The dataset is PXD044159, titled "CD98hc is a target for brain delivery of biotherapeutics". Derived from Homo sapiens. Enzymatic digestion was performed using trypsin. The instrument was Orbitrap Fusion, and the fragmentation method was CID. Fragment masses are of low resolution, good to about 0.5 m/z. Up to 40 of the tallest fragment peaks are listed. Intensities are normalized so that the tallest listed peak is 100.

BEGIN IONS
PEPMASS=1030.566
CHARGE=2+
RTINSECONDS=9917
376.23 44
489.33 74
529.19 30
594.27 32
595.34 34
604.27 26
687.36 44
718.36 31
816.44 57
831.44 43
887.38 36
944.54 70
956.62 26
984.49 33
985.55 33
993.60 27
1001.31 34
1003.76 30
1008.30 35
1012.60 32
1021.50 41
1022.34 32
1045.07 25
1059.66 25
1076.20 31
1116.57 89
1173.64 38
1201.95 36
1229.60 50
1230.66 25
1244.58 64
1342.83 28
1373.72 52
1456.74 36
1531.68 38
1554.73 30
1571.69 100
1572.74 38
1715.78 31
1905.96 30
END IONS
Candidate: (+229.16)-DTLQEANDILNN(+0.98)LK(+229.16)
ID confidence: firm, 99%
Alternative assignments: n/a
Bonds covered: 11 of 13 | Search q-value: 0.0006 | Protein: Laminin subunit gamma-1 (LAMC1, P11047) | Residues: 1358-1371 | Precursor neutral mass: 2059.117 Da | Residues the ladder does not order: T2-Q4
What each peak is: y_1 at 376.23, y_2 at 489.33, y_3 at 604.27, b_4 at 687.36, y_4 at 718.36, b_5 at 816.44, y_5 at 831.44, b_6 at 887.38, y_6 at 944.54, b_7-NH3 at 984.49, p-H2O++ at 1021.50, y_7 at 1059.66, b_8 at 1116.57, y_8 at 1173.64, b_9 at 1229.60, b_9 isotope at 1230.66, y_9 at 1244.58, b_10 at 1342.83, y_10 at 1373.72, b_11 at 1456.74, b_12-NH3 at 1554.73, b_12 at 1571.69, b_12 isotope at 1572.74, y_13 at 1715.78